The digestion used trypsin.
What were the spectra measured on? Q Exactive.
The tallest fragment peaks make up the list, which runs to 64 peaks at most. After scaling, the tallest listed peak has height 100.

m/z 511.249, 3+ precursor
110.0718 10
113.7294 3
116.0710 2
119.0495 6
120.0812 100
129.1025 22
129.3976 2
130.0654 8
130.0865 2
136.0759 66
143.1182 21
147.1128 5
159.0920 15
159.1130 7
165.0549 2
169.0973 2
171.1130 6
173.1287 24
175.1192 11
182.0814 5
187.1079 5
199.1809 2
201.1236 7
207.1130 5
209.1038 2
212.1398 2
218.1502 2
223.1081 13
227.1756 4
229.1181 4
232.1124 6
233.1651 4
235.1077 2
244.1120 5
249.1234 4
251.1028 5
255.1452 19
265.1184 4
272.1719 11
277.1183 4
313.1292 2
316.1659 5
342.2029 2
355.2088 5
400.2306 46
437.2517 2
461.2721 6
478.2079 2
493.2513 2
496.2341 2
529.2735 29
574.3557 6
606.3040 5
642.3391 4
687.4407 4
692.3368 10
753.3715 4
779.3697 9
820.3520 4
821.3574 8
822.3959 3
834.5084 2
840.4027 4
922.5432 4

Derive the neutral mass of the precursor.
M = (m/z − 1.00728) × 3 = 1530.725 Da.

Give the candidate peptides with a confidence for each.
KFGSWFSYEGAPR [firm]

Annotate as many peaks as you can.
- 120.0812: Imm-F
- 136.0759: Imm-Y
- 159.0920: Imm-W
- 169.0973: internal-AP
- 175.1192: y1
- 207.1130: internal-FS-CO
- 223.1081: internal-SY-CO
- 235.1077: internal-FS
- 251.1028: internal-SY
- 255.1452: y2-NH3
- 272.1719: y2
- 316.1659: b3-NH3
- 400.2306: y4
- 478.2079: internal-FGSW
- 529.2735: y5
- 606.3040: b5
- 692.3368: y6
- 753.3715: b6
- 779.3697: y7
- 822.3959: b7-H2O
- 840.4027: b7
Looks chimeric with: VSFLLSQVK (2+, m/z 510.81): y1 147.1128, b2 187.1079, y4 461.2721, y5 574.3557, y6 687.4407, y7 834.5084